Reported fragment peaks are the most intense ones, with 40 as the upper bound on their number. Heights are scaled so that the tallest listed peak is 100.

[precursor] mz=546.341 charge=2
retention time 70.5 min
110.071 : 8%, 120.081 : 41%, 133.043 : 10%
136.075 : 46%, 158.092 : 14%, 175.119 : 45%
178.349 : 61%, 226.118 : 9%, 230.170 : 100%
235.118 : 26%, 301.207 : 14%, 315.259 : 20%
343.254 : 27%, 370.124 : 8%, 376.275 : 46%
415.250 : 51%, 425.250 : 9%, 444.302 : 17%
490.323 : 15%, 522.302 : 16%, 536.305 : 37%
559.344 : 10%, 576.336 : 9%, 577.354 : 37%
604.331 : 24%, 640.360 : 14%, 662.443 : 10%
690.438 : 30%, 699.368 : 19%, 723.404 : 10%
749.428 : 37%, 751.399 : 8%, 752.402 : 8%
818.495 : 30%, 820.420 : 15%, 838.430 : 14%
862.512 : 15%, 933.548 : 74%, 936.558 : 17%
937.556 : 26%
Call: [TMT6plex]-IFSLQVR [0.98]
Calculated monoisotopic mass: 1090.6702 Da | Share of listed intensity explained: 40% | Measured neutral mass: 1090.667 Da | Order not fixed by the main ion series: none
Ions assigned: 175.119 = y1, 749.428 = y6, 343.254 = b1, 490.323 = b2, 577.354 = b3, 690.438 = b4, 818.495 = b5, 158.092 = y1-NH3, 559.344 = b3-H2O, 315.259 = a1, 662.443 = a4, 120.081 = immonium F, 230.170 = tag ion

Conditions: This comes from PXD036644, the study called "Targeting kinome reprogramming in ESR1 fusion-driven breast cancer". The study's record names Homo sapiens and Mus musculus. Experimental condition: material: patient-derived xenograft tumor; clinical group: ER-positive breast cancer; fraction: 04. Protein cleavage by trypsin. The fragmentation method was HCD, and the measurements were made on LTQ Orbitrap.